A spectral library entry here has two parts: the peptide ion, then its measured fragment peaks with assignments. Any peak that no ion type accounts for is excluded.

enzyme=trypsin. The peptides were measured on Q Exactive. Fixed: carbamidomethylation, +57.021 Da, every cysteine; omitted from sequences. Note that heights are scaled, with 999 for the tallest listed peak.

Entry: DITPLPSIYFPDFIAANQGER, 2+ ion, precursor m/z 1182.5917
<peaks>
1824.889   624 <y16>
1727.868   44 <y15>
1640.801   48 <y14>
1527.730   470 <y13>
1364.665   355 <y12>
1217.592   999 <y11>
1018.029   89 <y18^2>
1005.515   123 <y9>
912.948   249 <y16^2>
858.445   53 <y8>
745.351   157 <y7>
674.320   46 <y6>
608.312   104 <internal PSIYF>
603.283   35 <y5>
540.299   30 <b5>
508.313   44 <internal PLPSI>
461.241   107 <internal PSIY>
427.223   56 <b4>
409.208   57 <b4-H2O>
395.231   50 <internal PLPS>
330.164   117 <b3>
298.176   123 <internal LPS>
280.165   119 <internal LPS-H2O>
263.103   29 <internal DF>
229.118   104 <b2>
211.143   102 <internal PL>
201.123   104 <a2>
185.092   26 <internal PS>
183.149   166 <internal PL-CO>
175.119   103 <y1>
167.082   24 <internal PS-H2O>
</peaks>
ID confidence: 99%

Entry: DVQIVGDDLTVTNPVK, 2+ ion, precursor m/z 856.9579
<peaks>
1370.741   181 <y13>
1257.673   392 <y12>
1158.595   686 <y11>
986.562   72 <y9>
758.438   69 <y7>
558.325   82 <y5>
456.244   333 <b4>
343.228   102 <y3>
343.161   999 <b3>
242.149   71 <internal QI>
215.102   259 <b2>
214.156   69 <internal QI-CO>
197.128   64 <internal PV>
187.108   315 <a2>
</peaks>
ID confidence: 99%